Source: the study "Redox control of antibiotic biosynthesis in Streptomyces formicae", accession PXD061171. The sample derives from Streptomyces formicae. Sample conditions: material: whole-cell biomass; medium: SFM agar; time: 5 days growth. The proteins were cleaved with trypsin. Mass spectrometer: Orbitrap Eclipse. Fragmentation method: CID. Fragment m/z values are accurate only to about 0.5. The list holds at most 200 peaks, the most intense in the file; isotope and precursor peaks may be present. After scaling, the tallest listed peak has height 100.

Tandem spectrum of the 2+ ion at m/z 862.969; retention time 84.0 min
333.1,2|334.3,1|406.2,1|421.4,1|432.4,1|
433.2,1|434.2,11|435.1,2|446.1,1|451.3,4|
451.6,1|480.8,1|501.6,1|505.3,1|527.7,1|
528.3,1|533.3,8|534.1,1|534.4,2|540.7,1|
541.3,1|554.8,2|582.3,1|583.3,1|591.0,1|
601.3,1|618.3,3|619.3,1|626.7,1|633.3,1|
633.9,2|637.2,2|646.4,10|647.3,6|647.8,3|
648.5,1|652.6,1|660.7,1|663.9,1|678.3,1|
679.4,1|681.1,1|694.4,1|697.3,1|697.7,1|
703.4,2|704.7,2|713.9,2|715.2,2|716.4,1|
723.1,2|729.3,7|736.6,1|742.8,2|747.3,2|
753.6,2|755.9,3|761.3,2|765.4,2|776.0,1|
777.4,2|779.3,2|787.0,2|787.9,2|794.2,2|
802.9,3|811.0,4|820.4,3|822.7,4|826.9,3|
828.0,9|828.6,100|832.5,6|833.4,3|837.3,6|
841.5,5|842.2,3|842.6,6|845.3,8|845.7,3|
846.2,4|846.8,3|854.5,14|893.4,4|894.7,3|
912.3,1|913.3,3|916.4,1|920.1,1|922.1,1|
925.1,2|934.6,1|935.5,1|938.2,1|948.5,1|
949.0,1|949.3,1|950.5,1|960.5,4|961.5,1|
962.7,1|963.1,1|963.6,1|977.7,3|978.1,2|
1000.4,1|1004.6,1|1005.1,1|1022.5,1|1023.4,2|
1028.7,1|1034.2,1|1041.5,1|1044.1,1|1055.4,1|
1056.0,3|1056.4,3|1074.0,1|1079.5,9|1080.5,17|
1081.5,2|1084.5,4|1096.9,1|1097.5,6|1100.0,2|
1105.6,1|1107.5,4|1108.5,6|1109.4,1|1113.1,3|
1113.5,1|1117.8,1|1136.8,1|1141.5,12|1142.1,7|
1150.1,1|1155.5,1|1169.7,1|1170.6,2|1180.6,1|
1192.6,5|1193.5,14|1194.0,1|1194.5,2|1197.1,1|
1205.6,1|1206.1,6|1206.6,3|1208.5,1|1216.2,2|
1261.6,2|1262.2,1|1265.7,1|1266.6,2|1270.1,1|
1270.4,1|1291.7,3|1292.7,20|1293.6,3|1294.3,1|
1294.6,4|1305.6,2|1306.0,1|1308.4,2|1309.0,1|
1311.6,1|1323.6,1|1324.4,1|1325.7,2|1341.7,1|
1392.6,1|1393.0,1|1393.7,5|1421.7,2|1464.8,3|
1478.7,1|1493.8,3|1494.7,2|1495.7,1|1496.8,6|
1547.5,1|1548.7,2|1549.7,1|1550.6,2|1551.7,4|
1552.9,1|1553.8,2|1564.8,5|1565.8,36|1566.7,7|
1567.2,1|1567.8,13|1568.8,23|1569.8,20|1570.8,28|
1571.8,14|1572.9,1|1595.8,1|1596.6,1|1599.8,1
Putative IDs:
  (tmtpro)-EVLGEQFWVASR 90%
Monoisotopic mass: 1723.9218 Da
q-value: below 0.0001
Annotated peaks: 893.4 [y7]; 1079.5 [y9]; 1192.6 [y10]; 1291.7 [y11]; 434.2 [b1]; 533.3 [b2]; 646.4 [b3]; 703.4 [b4]; 832.5 [b5]; 960.5 [b6]; 1107.5 [b7]; 435.1 [b1+i]; 833.4 [b5+i]; 961.5 [b6+i]